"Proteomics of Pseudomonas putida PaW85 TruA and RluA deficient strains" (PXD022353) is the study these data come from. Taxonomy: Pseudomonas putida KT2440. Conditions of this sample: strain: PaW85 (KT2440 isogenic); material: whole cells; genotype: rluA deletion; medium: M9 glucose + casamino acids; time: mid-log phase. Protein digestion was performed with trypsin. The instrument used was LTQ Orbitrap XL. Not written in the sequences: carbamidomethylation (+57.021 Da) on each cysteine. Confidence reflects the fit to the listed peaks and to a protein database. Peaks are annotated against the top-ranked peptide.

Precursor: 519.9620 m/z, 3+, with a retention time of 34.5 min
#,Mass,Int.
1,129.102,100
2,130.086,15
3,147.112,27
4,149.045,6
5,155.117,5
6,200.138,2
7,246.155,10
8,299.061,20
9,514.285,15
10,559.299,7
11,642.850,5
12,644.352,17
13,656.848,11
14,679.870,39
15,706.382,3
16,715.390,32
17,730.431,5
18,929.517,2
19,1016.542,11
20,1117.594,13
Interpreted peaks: 147.11 [y1] | 929.52 [y9] | 1016.54 [y10] | 1117.59 [y11] | 559.30 [y11++] | 644.35 [y13++] | 679.87 [y14++] | 715.39 [y15++] | 200.14 [b2] | 656.85 [b14++] | 706.38 [b15++] | 129.10 [y1-H2O] | 130.09 [y1-NH3] | 514.29 [p-NH3+++]
Best hit: KAAGLTSGSARPNTVK
Match probability: 99%
Modifications: none
Formula: C65H116N22O22
Calculated mass: 1556.8635 Da
Matched intensity: 85%
Bonds covered: 8 of 15
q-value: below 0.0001
Observed mass: 1556.864 Da
Order taken from the database: G4-L5, G8-T14